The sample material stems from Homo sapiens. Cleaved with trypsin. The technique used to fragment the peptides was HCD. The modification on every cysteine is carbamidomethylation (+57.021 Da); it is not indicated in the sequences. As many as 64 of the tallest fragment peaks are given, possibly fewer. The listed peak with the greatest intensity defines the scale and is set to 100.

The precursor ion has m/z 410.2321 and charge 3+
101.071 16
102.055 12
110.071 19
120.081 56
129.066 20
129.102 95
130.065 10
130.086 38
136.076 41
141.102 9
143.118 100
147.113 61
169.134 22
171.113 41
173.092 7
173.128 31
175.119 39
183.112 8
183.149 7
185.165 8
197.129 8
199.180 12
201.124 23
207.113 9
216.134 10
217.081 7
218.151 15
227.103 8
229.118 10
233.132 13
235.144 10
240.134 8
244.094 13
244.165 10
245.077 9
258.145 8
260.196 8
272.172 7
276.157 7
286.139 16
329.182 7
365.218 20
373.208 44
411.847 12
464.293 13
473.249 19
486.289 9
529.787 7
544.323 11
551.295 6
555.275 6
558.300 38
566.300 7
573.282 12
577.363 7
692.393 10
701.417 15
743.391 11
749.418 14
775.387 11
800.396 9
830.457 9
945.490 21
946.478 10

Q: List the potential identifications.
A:
#1 LGLDESKLPEK [0.99]

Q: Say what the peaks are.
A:
- 143.118: a2
- 129.102: y1-18
- 147.113: y1
- 373.208: y3
- 171.113: b2
- 130.086: y1-17
- 558.300: y10^2
- 945.490: y8
- 473.249: y8^2
- 286.139: internal-GLD
- 701.417: y6
- 102.055: imm E
- 743.391: b7
- 830.457: y7
- 486.289: y4
- 258.145: y2-18
- 276.157: y2
- 529.787: y9^2

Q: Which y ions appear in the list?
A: y1, y2, y3, y4, y6, y7, y8, y9 and y10.

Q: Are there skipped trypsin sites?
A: Yes: after K7 (1 in all).